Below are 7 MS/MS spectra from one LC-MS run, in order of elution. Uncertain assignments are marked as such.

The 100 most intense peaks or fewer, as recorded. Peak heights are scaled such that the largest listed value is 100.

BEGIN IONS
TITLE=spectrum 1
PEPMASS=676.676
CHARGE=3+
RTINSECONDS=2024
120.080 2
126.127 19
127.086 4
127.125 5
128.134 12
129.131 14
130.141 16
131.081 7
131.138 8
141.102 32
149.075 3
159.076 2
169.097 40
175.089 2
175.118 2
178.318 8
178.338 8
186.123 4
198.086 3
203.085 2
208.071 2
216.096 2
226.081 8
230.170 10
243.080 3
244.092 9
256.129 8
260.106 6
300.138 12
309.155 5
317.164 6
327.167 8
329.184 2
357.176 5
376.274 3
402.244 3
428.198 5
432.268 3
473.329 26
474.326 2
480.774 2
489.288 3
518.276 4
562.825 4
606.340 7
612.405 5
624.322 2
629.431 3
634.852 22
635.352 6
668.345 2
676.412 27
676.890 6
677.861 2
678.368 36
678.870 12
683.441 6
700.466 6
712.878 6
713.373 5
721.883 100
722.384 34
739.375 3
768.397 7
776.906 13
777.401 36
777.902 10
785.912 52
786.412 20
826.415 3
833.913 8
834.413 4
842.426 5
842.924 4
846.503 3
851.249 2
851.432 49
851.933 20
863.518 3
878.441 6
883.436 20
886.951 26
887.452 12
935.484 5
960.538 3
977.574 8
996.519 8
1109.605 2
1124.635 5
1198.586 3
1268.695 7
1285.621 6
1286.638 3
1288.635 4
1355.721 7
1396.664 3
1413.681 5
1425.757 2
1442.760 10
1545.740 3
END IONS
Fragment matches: 376.274 (y(1)), 473.329 (y(2)), 629.431 (y(3)), 700.466 (y(4)), 432.268 (y(5)²⁺), 977.574 (y(6)), 489.288 (y(6)²⁺), 1124.635 (y(7)), 562.825 (y(7)²⁺), 606.340 (y(8)²⁺), 1268.695 (y(9)), 634.852 (y(9)²⁺), 1355.721 (y(10)), 678.368 (y(10)²⁺), 1442.760 (y(11)), 721.883 (y(11)²⁺), 785.912 (y(12)²⁺), 851.432 (y(13)²⁺), 886.951 (y(14)²⁺), 935.484 (y(15)²⁺), 159.076 (b(2)), 256.129 (b(3)), 327.167 (b(4)), 612.405 (y(3)-NH3), 683.441 (y(4)-NH3), 846.503 (y(5)-NH3), 960.538 (y(6)-NH3), 480.774 (y(6)-NH3²⁺), 712.878 (y(11)-H2O²⁺), 776.906 (y(12)-H2O²⁺), 777.401 (y(12)-NH3²⁺), 842.426 (y(13)-H2O²⁺), 878.441 (y(14)-NH3²⁺), 309.155 (b(4)-H2O), 141.102 (internal-AP-CO), 169.097 (internal-AP), 175.089 (internal-AM-CO), 198.086 (internal-QS-H2O), 203.085 (internal-AM), 216.096 (internal-QS), 260.106 (internal-MQ), 300.138 (internal-PAM), 428.198 (internal-PAMQ), 120.080 (F immonium), 230.170 (cleaved tag), 126.127 (reporter ion), 127.125 (reporter ion), 128.134 (reporter ion), 129.131 (reporter ion), 130.141 (reporter ion), 131.138 (reporter ion), 635.352 (y(9)²⁺ M+1), 678.870 (y(10)²⁺ M+1), 713.373 (y(11)-H2O²⁺ M+1), 722.384 (y(11)²⁺ M+1), 777.902 (y(12)-NH3²⁺ M+1), 786.412 (y(12)²⁺ M+1), 842.924 (y(13)-H2O²⁺ M+1), 851.933 (y(13)²⁺ M+1), 887.452 (y(14)²⁺ M+1)
Ranking:
1) SAPAMQSSGSFNYARPK(tmt)	0.99
Backbone bonds with an ion: 15 of 16

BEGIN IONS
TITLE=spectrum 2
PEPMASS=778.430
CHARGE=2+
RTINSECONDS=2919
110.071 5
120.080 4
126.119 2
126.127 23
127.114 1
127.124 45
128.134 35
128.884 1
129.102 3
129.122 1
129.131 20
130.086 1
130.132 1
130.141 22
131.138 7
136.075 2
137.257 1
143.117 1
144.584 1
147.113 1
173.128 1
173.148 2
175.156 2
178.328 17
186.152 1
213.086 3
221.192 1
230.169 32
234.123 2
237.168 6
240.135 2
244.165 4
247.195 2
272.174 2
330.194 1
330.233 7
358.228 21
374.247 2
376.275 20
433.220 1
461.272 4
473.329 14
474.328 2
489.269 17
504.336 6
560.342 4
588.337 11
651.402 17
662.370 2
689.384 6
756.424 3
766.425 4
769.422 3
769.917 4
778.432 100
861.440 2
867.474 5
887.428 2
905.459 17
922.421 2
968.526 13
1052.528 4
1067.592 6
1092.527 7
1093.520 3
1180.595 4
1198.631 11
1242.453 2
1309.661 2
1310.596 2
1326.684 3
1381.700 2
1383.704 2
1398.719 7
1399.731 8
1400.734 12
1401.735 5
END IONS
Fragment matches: 376.275 (y(1)), 504.336 (y(2)), 651.402 (y(3)), 766.425 (y(4)), 867.474 (y(5)), 968.526 (y(6)), 1067.592 (y(7)), 1198.631 (y(8)), 358.228 (b(1)), 489.269 (b(2)), 588.337 (b(3)), 689.384 (b(4)), 905.459 (b(6)), 1052.528 (b(7)), 1180.595 (b(8)), 330.233 (a(1)), 461.272 (a(2)), 560.342 (a(3)), 769.422 (p-H2O²⁺), 769.917 (p-NH3²⁺), 778.432 (p²⁺), 120.080 (F immonium), 230.169 (cleaved tag), 126.119 (reporter ion), 126.127 (reporter ion), 127.124 (reporter ion), 128.134 (reporter ion), 129.131 (reporter ion), 130.132 (reporter ion), 130.141 (reporter ion), 131.138 (reporter ion)
Ranking:
1) (tmt)-QMVTTDFQK(tmt)	0.99
Backbone bonds with an ion: 8 of 8; Peptide ends: one end was not made by the enzyme

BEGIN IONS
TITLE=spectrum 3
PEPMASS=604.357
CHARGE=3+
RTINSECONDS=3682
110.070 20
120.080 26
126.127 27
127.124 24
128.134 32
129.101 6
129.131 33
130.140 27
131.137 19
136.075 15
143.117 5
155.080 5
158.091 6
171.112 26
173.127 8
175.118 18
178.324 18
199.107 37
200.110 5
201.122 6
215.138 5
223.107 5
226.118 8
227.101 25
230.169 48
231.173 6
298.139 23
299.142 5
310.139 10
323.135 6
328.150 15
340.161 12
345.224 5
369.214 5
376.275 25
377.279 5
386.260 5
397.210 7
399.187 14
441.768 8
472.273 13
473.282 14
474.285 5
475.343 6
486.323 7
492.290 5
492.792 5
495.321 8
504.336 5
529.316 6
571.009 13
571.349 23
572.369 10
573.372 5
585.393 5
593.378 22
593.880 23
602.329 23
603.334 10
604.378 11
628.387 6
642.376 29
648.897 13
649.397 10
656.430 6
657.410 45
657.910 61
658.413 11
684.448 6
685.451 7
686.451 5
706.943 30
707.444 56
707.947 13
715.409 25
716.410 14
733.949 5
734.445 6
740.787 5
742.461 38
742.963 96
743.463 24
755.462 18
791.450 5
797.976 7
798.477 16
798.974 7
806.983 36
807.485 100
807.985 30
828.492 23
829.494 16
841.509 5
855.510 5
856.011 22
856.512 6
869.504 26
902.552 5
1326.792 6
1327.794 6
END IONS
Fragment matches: 175.118 (y(1)), 345.224 (y(3)), 473.282 (y(4)), 602.329 (y(5)), 715.409 (y(6)), 828.492 (y(7)), 593.378 (y(8)²⁺), 657.410 (y(9)²⁺), 706.943 (y(10)²⁺), 742.461 (y(11)²⁺), 806.983 (y(12)²⁺), 855.510 (y(13)²⁺), 199.107 (b(2)), 328.150 (b(3)), 399.187 (b(4)), 492.290 (b(7)²⁺), 158.091 (y(1)-NH3), 648.897 (y(9)-NH3²⁺), 733.949 (y(11)-NH3²⁺), 797.976 (y(12)-H2O²⁺), 798.477 (y(12)-NH3²⁺), 310.139 (b(3)-H2O), 171.112 (a(2)), 298.139 (internal-PEA), 397.210 (internal-PEAV), 585.393 (internal-VQK(tmt)), 656.430 (internal-AVQK(tmt)), 230.169 (cleaved tag), 126.127 (reporter ion), 127.124 (reporter ion), 128.134 (reporter ion), 129.131 (reporter ion), 130.140 (reporter ion), 131.137 (reporter ion), 200.110 (b(2) M+1), 231.173 (cleaved tag M+1), 299.142 (internal-PEA M+1), 474.285 (y(4) M+1), 492.792 (b(7)²⁺ M+1), 593.880 (y(8)²⁺ M+1), 603.334 (y(5) M+1), 649.397 (y(9)-NH3²⁺ M+1), 657.910 (y(9)²⁺ M+1), 658.413 (y(9)²⁺ M+2), 716.410 (y(6) M+1), 734.445 (y(11)-NH3²⁺ M+1), 798.974 (y(12)-NH3²⁺ M+1), 829.494 (y(7) M+1)
Ranking:
1) TPEAVQK(tmt)LLEQGLR	0.99
Backbone bonds with an ion: 12 of 13

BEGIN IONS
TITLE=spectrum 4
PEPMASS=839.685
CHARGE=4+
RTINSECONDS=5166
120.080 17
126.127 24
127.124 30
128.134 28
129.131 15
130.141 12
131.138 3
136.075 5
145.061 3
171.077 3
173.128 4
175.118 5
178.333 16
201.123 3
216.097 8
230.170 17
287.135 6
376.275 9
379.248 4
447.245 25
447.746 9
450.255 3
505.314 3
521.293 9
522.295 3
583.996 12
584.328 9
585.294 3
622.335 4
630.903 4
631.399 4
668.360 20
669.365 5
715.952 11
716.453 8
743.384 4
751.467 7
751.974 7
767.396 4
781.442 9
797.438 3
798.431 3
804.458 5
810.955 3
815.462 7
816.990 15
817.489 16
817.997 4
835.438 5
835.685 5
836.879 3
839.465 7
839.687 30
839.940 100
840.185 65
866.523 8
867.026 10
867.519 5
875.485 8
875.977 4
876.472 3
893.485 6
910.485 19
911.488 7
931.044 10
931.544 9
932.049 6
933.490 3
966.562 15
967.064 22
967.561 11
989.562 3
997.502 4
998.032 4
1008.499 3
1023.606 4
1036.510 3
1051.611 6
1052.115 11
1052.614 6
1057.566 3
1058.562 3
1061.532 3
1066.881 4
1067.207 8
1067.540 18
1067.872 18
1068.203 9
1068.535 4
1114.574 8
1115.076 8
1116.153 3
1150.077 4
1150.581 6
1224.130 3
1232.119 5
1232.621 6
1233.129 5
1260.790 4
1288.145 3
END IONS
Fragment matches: 175.118 (y(1)), 893.485 (y(5)), 447.245 (y(5)²⁺), 1008.499 (y(6)), 875.485 (y(11)²⁺), 583.996 (y(11)³⁺), 622.335 (y(12)³⁺), 1114.574 (y(15)²⁺), 743.384 (y(15)³⁺), 1150.077 (y(16)²⁺), 1288.145 (y(18)²⁺), 450.255 (b(2)), 521.293 (b(3)), 668.360 (b(4)), 781.442 (b(5)), 910.485 (b(6)), 1057.566 (b(7)), 1232.119 (b(18)²⁺), 835.438 (p-NH3⁴⁺), 839.687 (p⁴⁺), 120.080 (F immonium), 136.075 (Y immonium), 230.170 (cleaved tag), 126.127 (reporter ion), 127.124 (reporter ion), 128.134 (reporter ion), 129.131 (reporter ion), 130.141 (reporter ion), 131.138 (reporter ion), 447.746 (y(5)²⁺ M+1), 522.295 (b(3) M+1), 584.328 (y(11)³⁺ M+1), 669.365 (b(4) M+1), 835.685 (p-NH3⁴⁺ M+1), 839.940 (p⁴⁺ M+1), 840.185 (p⁴⁺ M+2), 911.488 (b(6) M+1), 1058.562 (b(7) M+1), 1115.076 (y(15)²⁺ M+1), 1150.581 (y(16)²⁺ M+1), 1232.621 (b(18)²⁺ M+1), 1233.129 (b(18)²⁺ M+2)
Ranking:
1) (tmt)-GYAFIEFASFEDAK(tmt)EALN(deam)SC(cam)NK(tmt)R	0.99
Backbone bonds with an ion: 12 of 22

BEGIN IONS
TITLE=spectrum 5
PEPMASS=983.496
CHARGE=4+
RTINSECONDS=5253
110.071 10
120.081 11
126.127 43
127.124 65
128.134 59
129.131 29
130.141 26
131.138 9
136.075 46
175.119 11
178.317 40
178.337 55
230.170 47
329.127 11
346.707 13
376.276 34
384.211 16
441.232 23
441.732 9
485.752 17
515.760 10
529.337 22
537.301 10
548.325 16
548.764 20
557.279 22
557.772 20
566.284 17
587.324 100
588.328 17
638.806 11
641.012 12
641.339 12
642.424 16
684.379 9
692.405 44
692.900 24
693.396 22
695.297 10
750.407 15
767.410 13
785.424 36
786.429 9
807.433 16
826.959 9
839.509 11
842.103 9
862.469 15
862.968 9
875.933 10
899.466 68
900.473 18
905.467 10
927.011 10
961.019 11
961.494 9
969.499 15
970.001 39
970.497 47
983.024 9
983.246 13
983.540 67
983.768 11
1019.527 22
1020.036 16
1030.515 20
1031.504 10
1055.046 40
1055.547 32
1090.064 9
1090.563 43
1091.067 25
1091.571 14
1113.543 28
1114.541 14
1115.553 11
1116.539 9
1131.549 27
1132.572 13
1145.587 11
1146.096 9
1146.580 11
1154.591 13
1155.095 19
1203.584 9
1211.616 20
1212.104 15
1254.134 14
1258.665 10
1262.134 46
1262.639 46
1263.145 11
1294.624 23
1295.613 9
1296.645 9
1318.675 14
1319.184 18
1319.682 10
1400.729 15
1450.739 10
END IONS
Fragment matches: 175.119 (y(1)), 692.405 (y(3)), 346.707 (y(3)²⁺), 807.433 (y(4)), 485.752 (y(5)²⁺), 750.407 (y(8)²⁺), 970.001 (y(11)²⁺), 1019.527 (y(12)²⁺), 1055.046 (y(13)²⁺), 1090.563 (y(14)²⁺), 1154.591 (y(15)²⁺), 1211.616 (y(16)²⁺), 1262.134 (y(17)²⁺), 1318.675 (y(18)²⁺), 1450.739 (y(20)²⁺), 587.324 (b(3)), 684.379 (b(4)), 785.424 (b(5)), 899.466 (b(6)), 1030.515 (b(7)), 1131.549 (b(8)), 1294.624 (b(9)), 1145.587 (y(15)-H2O²⁺), 767.410 (b(5)-H2O), 1113.543 (b(8)-H2O), 983.246 (p⁴⁺), 120.081 (F immonium), 136.075 (Y immonium), 230.170 (cleaved tag), 126.127 (reporter ion), 127.124 (reporter ion), 128.134 (reporter ion), 129.131 (reporter ion), 130.141 (reporter ion), 131.138 (reporter ion), 588.328 (b(3) M+1), 786.429 (b(5) M+1), 900.473 (b(6) M+1), 970.497 (y(11)²⁺ M+1), 1020.036 (y(12)²⁺ M+1), 1055.547 (y(13)²⁺ M+1), 1091.067 (y(14)²⁺ M+1), 1091.571 (y(14)²⁺ M+2), 1114.541 (b(8)-H2O M+1), 1115.553 (b(8)-H2O M+2), 1146.096 (y(15)-H2O²⁺ M+1), 1155.095 (y(15)²⁺ M+1), 1262.639 (y(17)²⁺ M+1), 1263.145 (y(17)²⁺ M+2), 1319.184 (y(18)²⁺ M+1), 1319.682 (y(18)²⁺ M+2)
Ranking:
1) (tmt)-ELDPTNMTYITNQAAVYFEK(tmt)GDYN(deam)K(tmt)C(cam)R as its M+1 isotope	0.90
Backbone bonds with an ion: 19 of 26

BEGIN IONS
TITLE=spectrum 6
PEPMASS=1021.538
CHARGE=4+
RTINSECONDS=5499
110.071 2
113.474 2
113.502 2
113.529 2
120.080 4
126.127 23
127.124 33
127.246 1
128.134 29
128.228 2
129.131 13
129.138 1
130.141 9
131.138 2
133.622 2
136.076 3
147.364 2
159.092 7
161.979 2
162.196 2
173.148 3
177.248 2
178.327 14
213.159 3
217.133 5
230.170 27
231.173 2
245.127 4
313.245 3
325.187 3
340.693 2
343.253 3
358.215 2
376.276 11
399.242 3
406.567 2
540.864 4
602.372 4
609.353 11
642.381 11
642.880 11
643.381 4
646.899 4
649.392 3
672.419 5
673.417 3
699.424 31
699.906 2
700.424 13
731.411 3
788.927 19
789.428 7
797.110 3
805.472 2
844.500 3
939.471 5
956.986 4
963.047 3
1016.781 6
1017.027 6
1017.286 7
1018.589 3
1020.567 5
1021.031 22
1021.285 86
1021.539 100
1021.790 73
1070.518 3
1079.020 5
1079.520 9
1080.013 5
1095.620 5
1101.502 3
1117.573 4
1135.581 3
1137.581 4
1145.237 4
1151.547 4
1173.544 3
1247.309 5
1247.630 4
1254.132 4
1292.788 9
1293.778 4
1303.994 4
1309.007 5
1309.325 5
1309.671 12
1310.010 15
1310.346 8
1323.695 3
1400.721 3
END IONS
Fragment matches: 376.276 (y(1)), 540.864 (y(5)²⁺), 1292.788 (y(7)), 646.899 (y(7)²⁺), 1254.132 (y(17)²⁺), 609.353 (b(7)²⁺), 731.411 (b(9)²⁺), 788.927 (b(10)²⁺), 939.471 (b(13)²⁺), 1151.547 (b(16)²⁺), 963.047 (y(12)-NH3²⁺), 1017.027 (p-H2O⁴⁺), 1021.539 (p⁴⁺), 120.080 (F immonium), 136.076 (Y immonium), 230.170 (cleaved tag), 126.127 (reporter ion), 127.124 (reporter ion), 128.134 (reporter ion), 129.131 (reporter ion), 129.138 (reporter ion), 130.141 (reporter ion), 131.138 (reporter ion), 231.173 (cleaved tag M+1), 789.428 (b(10)²⁺ M+1), 1017.286 (p-H2O⁴⁺ M+1), 1021.790 (p⁴⁺ M+1)
Ranking:
1) (tmt)-AGEMELK(tmt)PFN(deam)GEDYTC(cam)ITFQPDLSK(tmt)FK(tmt)	0.80

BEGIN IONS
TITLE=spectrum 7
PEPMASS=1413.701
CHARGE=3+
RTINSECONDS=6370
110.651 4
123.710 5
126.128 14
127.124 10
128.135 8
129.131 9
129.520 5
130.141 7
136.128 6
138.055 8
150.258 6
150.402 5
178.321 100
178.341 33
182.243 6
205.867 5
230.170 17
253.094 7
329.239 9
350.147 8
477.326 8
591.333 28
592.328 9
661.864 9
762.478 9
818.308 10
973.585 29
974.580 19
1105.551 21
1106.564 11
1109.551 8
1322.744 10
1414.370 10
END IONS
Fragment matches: 477.326 (y(2)), 973.585 (y(7)), 661.864 (y(10)²⁺), 329.239 (b(1)), 591.333 (b(3)), 1105.551 (b(8)), 350.147 (internal-PHD), 230.170 (cleaved tag), 126.128 (reporter ion), 127.124 (reporter ion), 128.135 (reporter ion), 129.131 (reporter ion), 130.141 (reporter ion), 974.580 (y(7) M+1)
Ranking:
1) (tmt)-VFDPSC(cam)GLPYYWNADTDLVSWLSPHDPNSVVTK(tmt) as its M+1 isotope	0.55

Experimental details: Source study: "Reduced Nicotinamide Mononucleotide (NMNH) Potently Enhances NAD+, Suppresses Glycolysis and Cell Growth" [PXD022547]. The sample was taken from Homo sapiens. The study tests whether reduced nicotinamide mononucleotide (NMNH) raises NAD+ and NADH more strongly than NMN and how it affects glycolysis, the TCA cycle and cell growth. Proteomics of human cultured cells treated with NMNH or control used TMT sixplex labelling, so each run holds a mix of conditions, apparently split into HPLC fractions. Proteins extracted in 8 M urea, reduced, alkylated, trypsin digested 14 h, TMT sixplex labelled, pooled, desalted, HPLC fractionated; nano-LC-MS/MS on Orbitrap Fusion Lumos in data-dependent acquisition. The sample: material: cultured cells. Protein digestion was performed with trypsin. The measurements used Orbitrap Fusion Lumos as the mass spectrometer and HCD for fragmentation.